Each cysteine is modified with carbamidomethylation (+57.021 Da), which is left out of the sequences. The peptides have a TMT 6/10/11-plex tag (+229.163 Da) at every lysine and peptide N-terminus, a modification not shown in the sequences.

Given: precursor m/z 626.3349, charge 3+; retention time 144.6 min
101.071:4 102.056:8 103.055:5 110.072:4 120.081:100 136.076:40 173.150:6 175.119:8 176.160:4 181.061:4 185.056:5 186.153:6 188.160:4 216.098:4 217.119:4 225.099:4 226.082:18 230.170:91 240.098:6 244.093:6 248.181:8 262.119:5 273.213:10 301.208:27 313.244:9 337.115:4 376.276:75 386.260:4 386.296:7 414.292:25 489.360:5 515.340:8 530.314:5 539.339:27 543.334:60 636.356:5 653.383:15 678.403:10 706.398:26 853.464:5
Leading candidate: AIEYFNEQNYK (prob. 0.99)
PTMs: only the fixed ones
Elemental formula: C81[13C]8H131N17[15N]2O25
Theoretical neutral mass: 1875.9773 Da
Precursor error: +3.0 ppm
Matched intensity: 86%
From protein: Uncharacterized protein (EHUX00137_LOCUS7783, A0A7S3W520)
Identified fragments:
101.071	imm Q
102.056	imm E
120.081	imm F
136.076	imm Y
216.098	internal NE-CO
226.082	internal NE-H2O
230.170	cleaved tag
244.093	internal NE
262.119	internal FN
273.213	a1
301.208	b1
376.276	y1
386.296	a2
414.292	b2
515.340	a3
539.339	y2
543.334	b3
636.356	y3-NH3
653.383	y3
678.403	a4
706.398	b4
853.464	b5

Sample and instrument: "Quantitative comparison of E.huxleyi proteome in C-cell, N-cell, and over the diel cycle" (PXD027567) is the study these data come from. The sample material stems from Emiliania huxleyi. Quantitative TMT proteomics of whole-cell Emiliania huxleyi proteome over a 24 hour light/dark cycle, and comparing calcifying C-cells with non-calcifying N-cells. The design samples time points across the diel cycle. Cleaved with trypsin. Instrument: Q Exactive HF (fragmentation by HCD).